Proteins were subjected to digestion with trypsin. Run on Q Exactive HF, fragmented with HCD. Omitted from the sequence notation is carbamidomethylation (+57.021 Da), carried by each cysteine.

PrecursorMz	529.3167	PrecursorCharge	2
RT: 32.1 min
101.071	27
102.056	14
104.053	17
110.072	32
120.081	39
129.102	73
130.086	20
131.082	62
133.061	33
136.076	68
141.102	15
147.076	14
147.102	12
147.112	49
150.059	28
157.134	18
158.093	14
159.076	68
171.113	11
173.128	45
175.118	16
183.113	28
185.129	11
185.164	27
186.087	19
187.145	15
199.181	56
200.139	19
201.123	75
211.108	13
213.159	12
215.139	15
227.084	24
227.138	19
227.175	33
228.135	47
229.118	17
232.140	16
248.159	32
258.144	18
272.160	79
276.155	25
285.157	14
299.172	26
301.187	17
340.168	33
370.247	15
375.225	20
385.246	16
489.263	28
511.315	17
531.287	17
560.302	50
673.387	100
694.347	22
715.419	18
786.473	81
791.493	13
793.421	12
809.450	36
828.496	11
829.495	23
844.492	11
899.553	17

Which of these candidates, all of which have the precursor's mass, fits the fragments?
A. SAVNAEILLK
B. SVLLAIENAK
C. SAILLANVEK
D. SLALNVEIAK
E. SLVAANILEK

SAILLANVEK, choice C. Matched b and y ion counts: 4 for A, 1 for B, 11 for C, 6 for D and 3 for E.

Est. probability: 0.99
Annotation: {"102.056": "E immonium", "129.102": "y1-H2O", "130.086": "y1-NH3", "131.082": "a2", "147.112": "y1", "159.076": "b2", "258.144": "y2-H2O", "272.160": "b3", "276.155": "y2", "285.157": "int. ANV", "299.172": "int. LAN", "375.225": "y3", "385.246": "b4", "489.263": "y4", "560.302": "y5", "673.387": "y6", "786.473": "y7", "899.553": "y8"}